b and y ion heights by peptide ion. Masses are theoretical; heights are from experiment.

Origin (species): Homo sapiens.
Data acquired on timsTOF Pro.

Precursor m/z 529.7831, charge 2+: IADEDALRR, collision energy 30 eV
1. 515.341 = 100.0 <y4>
2. 728.346 = 75.4 <b7>
3. 945.475 = 69.8 <y8>
4. 874.438 = 59.5 <y7>
5. 759.411 = 45.2 <y6>
6. 429.198 = 38.9 <b4>
7. 884.447 = 38.9 <b8>
8. 444.304 = 36.5 <y3>
9. 544.225 = 28.6 <b5>
10. 300.155 = 25.4 <b3>
11. 630.368 = 22.2 <y5>

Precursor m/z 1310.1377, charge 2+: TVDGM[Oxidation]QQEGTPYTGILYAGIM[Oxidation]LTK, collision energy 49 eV
1. 678.385 = 100.0 <y6>
2. 749.423 = 75.4 <y7>
3. 621.364 = 71.6 <y5>
4. 912.486 = 64.9 <y8>
5. 1063.436 = 60.4 <b10>
6. 361.245 = 56.0 <y3>
7. 905.367 = 55.2 <b8>
8. 508.280 = 48.5 <y4>
9. 1424.600 = 41.8 <b13>
10. 1594.705 = 31.3 <b15>
11. 776.324 = 27.6 <b7>
12. 1556.839 = 21.6 <y14>
13. 1025.570 = 19.4 <y9>
14. 520.207 = 18.7 <b5>
15. 1323.552 = 17.9 <b12>
16. 1195.676 = 9.0 <y11>
17. 648.266 = 7.5 <b6>

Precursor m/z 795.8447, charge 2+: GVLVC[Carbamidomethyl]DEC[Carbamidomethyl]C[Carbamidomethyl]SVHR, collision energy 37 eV
1. 312.178 = 100.0 <y2>
2. 411.246 = 87.3 <y3>
3. 658.309 = 84.1 <y5>
4. 270.181 = 82.5 <b3>
5. 1222.440 = 75.4 <y9>
6. 498.278 = 56.3 <y4>
7. 1062.409 = 55.6 <y8>
8. 369.250 = 46.0 <b4>
9. 818.340 = 45.2 <y6>
10. 773.350 = 40.5 <b7>
11. 947.382 = 35.7 <y7>
12. 1279.512 = 19.8 <b11>
13. 644.307 = 18.2 <b6>
14. 1416.570 = 10.3 <b12>
15. 1321.508 = 9.5 <y10>
16. 1434.592 = 8.7 <y11>
17. 529.280 = 7.9 <b5>

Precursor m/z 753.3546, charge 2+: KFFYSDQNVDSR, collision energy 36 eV
1. 276.171 = 100.0 <b2>
2. 262.151 = 98.6 <y2>
3. 833.375 = 93.2 <y7>
4. 590.289 = 91.8 <y5>
5. 1230.539 = 76.7 <y10>
6. 1083.470 = 74.0 <y9>
7. 673.334 = 63.0 <b5>
8. 920.407 = 61.6 <y8>
9. 1377.607 = 45.2 <y11>
10. 718.348 = 32.9 <y6>
11. 788.361 = 28.8 <b6>
12. 1129.531 = 28.8 <b9>
13. 1244.558 = 27.4 <b10>

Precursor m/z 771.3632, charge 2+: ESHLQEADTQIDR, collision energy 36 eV
1. 818.400 = 100.0 <y7>
2. 747.363 = 76.7 <y6>
3. 467.225 = 75.9 <b4>
4. 632.336 = 63.9 <y5>
5. 947.443 = 59.4 <y8>
6. 290.146 = 56.4 <y2>
7. 795.363 = 49.6 <b7>
8. 1075.501 = 48.1 <y9>
9. 531.289 = 42.1 <y4>
10. 354.141 = 38.4 <b3>
11. 724.326 = 36.8 <b6>
12. 1011.438 = 35.3 <b9>
13. 595.283 = 33.1 <b5>
14. 403.230 = 23.3 <y3>
15. 1188.585 = 19.5 <y10>
16. 1367.607 = 17.3 <b12>
17. 910.390 = 9.0 <b8>
18. 1252.580 = 8.3 <b11>

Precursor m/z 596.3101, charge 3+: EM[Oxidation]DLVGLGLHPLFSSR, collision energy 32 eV
1. 706.388 = 100.0 <y6>
2. 541.271 = 52.6 <b10 2+>
3. 496.251 = 41.7 <y4>
4. 507.280 = 35.5 <y9 2+>
5. 563.822 = 34.1 <y10 2+>
6. 592.333 = 33.6 <y11 2+>
7. 609.336 = 33.2 <y5>
8. 505.196 = 32.7 <b4>
9. 641.867 = 32.2 <y12 2+>
10. 422.227 = 31.3 <y7 2+>
11. 1126.637 = 30.8 <y10>
12. 392.112 = 28.9 <b3>
13. 478.769 = 28.9 <y8 2+>
14. 843.447 = 25.6 <y7>
15. 1013.553 = 25.1 <y9>
16. 262.151 = 24.6 <y2>
17. 1183.658 = 20.8 <y11>
18. 763.390 = 15.6 <b14 2+>
19. 604.265 = 12.8 <b5>
20. 956.531 = 12.3 <y8>